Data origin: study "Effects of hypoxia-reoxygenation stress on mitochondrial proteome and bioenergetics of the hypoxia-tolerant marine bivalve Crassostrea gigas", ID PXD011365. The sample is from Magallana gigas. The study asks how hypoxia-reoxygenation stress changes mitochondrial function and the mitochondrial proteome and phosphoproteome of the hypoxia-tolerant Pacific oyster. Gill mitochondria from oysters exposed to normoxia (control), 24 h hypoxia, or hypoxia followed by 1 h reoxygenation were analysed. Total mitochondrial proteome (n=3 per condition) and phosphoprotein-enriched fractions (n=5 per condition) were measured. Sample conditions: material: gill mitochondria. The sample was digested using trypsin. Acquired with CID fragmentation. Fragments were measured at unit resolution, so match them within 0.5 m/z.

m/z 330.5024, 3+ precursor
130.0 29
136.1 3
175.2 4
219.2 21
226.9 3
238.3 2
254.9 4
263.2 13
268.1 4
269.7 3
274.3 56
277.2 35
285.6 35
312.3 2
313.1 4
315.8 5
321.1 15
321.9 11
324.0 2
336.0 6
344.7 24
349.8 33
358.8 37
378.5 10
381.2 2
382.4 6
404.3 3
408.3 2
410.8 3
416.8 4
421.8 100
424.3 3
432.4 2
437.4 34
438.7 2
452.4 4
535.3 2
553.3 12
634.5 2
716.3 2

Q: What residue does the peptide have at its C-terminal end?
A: Arginine [R].

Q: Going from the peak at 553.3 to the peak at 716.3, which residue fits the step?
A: A residue mass of 163.1, that of tyrosine (Y), matches the observed gap of 163.0.

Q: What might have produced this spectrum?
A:
1) AHGWTYVR [probable, 95%]

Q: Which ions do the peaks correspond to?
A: y1 = 175.2; y3^2 = 219.2; b4^2 = 226.9; a3 = 238.3; y4^2 = 269.7; y2 = 274.3; b5^2 = 277.2; b6-18^2 = 349.8; b6^2 = 358.8; b7^2 = 408.3; y3 = 437.4; b4 = 452.4; b5-18 = 535.3; b5 = 553.3; b6 = 716.3

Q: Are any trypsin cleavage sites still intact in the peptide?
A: None present.

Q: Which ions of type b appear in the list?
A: b4, b5, b6 and b7.